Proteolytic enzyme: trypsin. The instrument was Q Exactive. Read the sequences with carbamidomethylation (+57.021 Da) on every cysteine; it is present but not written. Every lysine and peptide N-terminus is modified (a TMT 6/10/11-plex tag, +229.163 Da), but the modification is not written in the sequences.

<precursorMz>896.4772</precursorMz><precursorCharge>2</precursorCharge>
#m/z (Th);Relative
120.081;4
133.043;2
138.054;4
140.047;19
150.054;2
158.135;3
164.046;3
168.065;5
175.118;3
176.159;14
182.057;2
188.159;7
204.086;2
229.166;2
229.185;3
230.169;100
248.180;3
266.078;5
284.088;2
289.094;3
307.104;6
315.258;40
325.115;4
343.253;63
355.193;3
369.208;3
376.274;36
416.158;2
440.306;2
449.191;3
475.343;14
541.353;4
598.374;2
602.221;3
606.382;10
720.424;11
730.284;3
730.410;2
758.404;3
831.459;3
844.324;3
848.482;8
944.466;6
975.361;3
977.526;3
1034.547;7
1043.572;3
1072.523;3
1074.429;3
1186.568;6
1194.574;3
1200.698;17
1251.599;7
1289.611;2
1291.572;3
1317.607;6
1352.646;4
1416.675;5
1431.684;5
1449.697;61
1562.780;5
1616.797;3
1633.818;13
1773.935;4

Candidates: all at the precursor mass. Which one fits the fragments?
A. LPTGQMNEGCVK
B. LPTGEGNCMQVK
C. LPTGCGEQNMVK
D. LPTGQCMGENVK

LPTGCGEQNMVK (C). b and y ions matched in the spectrum: 12 for A, 12 for B, 21 for C and 12 for D.

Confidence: very high, 99%
Annotation:
133.04 → imm C(cam)
230.17 → intact tag
315.26 → a1+
343.25 → b1+
376.27 → y1+
416.16 → int. PTGC
440.31 → b2+
475.34 → y2+
541.35 → b3+
598.37 → b4+
602.22 → int. PTGCGE
606.38 → y3+
720.42 → y4+
730.41 → a5+
758.40 → b5+
831.46 → y5-NH3+
848.48 → y5+
944.47 → b7+
977.53 → y6+
1034.55 → y7+
1072.52 → b8+
1186.57 → b9+
1194.57 → y8+
1251.60 → y9+
1289.61 → a10+
1317.61 → b10+
1352.65 → y10+
1416.68 → b11+
1431.68 → y11-H2O+
1449.70 → y11+